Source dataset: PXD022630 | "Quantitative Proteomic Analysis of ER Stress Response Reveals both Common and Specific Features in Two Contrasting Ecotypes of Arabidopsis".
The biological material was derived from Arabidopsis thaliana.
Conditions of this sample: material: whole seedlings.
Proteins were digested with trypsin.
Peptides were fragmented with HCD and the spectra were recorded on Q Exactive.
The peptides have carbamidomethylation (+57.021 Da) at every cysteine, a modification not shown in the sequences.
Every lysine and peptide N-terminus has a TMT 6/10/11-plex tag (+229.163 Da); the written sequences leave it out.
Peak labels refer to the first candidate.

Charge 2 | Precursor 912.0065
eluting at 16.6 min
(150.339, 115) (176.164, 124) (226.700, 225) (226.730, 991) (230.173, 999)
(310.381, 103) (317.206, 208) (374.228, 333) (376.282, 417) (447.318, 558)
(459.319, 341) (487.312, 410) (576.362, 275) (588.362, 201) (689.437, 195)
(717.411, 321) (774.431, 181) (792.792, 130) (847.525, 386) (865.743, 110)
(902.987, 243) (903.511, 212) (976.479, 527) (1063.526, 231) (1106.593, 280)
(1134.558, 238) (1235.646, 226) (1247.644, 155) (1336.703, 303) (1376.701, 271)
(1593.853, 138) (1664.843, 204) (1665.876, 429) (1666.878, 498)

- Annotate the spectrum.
  376.282 y1
447.318 y2
576.362 y3
689.437 y4
847.525 y6
1106.593 y9
1235.646 y10
1336.703 y11
317.206 b1
374.228 b2
487.312 b3
588.362 b4
717.411 b5
774.431 b6
976.479 b8
1063.526 b9
1134.558 b10
1247.644 b11
1376.701 b12
459.319 a3
902.987 precursor-H2O++
230.173 tag ion

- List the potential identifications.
  * SGITEGSDSALEAK (firm, 99%)